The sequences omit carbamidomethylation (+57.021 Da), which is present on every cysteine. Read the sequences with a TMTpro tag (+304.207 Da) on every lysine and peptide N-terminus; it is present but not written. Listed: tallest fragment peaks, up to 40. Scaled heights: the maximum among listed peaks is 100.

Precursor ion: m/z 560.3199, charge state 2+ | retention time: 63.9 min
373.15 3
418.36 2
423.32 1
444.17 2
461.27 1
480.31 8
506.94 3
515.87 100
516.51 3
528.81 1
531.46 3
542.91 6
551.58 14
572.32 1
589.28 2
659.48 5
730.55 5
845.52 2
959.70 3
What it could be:
1. LLQADNAA, near certain, 99%
Formula: C42[13C]7H83N11[15N]2O16 | Error: -0.3 ppm | Species: Streptomyces venezuelae
Interpreted peaks:
* 373.15 = y4-17
* 418.36 = b1
* 531.46 = b2
* 551.58 = precursor-18(2+)
* 572.32 = y6-17
* 659.48 = b3
* 730.55 = b4
* 845.52 = b5
* 959.70 = b6

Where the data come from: Species sampled: Streptomyces venezuelae. The study asks how the response regulator MtrA controls development in Streptomyces venezuelae, whose deletion mutant is bald on R2YE but sporulates on MYM agar. Wild-type and mtrA deletion strains were grown on MYM or R2YE (without glucose) agar and compared by TMT-multiplexed proteomics. The sample: strain: NRRL B-65442; material: mycelium from agar colonies; time: 5 days; mixed channels: wild type and mtrA deletion, each on MYM agar and R2YE agar; genome: NZ_CP018074.1. The protein sample was treated with trypsin for digestion. Acquisition details: instrument Orbitrap Eclipse, fragmentation CID. Expect fragment mass errors of up to 0.5 m/z.